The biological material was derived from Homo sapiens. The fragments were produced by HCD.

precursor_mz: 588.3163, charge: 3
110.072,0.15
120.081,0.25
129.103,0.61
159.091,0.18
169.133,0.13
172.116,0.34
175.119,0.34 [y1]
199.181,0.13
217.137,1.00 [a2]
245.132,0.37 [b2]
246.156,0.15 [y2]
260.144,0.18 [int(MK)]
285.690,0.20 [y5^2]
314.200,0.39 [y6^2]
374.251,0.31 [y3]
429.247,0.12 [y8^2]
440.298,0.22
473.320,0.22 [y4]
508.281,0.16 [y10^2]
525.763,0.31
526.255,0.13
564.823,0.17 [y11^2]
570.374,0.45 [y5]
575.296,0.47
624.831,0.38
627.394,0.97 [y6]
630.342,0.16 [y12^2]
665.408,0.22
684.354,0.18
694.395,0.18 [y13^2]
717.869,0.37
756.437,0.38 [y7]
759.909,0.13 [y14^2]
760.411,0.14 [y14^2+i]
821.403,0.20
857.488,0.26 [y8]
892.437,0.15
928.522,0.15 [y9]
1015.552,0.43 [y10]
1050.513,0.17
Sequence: MIMKMISATEGPVKAR - 99%
Mods: none | Matched intensity: 60% | Backbone bonds with an ion: 14 of 15 | Protein match: MTOR-associated protein MEAK7 (MEAK7, Q6P9B6) | Organism: Homo sapiens | Order not fixed by the main ion series: M1-I2